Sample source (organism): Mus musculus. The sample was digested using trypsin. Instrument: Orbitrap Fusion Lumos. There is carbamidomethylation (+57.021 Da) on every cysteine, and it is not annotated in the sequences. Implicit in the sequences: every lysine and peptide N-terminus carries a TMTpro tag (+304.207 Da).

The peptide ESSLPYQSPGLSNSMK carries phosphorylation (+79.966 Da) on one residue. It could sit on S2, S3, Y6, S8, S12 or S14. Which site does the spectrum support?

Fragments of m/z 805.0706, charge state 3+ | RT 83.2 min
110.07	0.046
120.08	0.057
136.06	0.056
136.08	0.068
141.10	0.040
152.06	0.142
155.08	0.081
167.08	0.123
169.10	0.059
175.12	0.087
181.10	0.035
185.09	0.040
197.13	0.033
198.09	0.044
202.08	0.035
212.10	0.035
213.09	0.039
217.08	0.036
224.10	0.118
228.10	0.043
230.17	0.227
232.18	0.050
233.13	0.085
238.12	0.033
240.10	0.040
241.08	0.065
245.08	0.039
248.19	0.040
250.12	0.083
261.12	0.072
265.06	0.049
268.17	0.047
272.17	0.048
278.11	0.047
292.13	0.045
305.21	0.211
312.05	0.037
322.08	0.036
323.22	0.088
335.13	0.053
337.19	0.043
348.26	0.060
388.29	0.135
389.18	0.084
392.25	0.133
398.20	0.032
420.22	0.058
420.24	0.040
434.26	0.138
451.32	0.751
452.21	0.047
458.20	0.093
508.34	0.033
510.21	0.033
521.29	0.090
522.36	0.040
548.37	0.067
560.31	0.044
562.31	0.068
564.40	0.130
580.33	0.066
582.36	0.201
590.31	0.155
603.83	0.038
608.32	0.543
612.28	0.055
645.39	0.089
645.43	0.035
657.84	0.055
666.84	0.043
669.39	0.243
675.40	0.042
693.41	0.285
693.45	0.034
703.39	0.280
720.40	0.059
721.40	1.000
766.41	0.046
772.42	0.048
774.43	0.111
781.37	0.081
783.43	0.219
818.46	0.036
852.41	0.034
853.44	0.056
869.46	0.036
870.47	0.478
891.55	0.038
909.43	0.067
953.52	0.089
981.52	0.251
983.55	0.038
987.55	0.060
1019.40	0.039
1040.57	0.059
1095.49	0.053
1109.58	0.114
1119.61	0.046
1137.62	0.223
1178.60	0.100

S8, not Y6, is consistent with b6 at 981.52 and b7 at 1109.58. Placement on S8 fits y5 at 870.47, y7 at 1040.57 and y8 at 1137.62; placement on S12 does not. The modification must be on S8, not on S3, to fit b3 at 608.32, b4 at 721.40 and b6 at 981.52. The peptide is ESSLPYQS[Phospho]PGLSNSMK; the site is S8.

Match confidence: 99%
Ion assignments: {"y1": 451.32, "y2": 582.36, "y3": 669.39, "y4": 783.43, "y5": 870.47, "y6": 983.55, "y7": 1040.57, "y8": 1137.62, "b1": 434.26, "b2": 521.29, "b3": 608.32, "b4": 721.40, "b5": 818.46, "b6": 981.52, "b7": 1109.58, "y4-NH3": 766.41, "y5-NH3": 853.44, "y8-H2O": 1119.61, "y8-H2O++": 560.31, "y9-H3PO4++": 603.83, "b3-H2O": 590.31, "b4-H2O": 703.39, "b8-H3PO4": 1178.60, "a3": 580.33, "a4": 693.41, "a6": 953.52, "PG internal": 155.08, "SN internal": 202.08, "PY-CO internal": 233.13, "PY internal": 261.12, "S[Phospho]P internal": 265.06, "PGL internal": 268.17, "YQ internal": 292.13, "S[Phospho]PG internal": 322.08, "PYQ internal": 389.18, "immonium Y": 136.08, "tag ion": 305.21}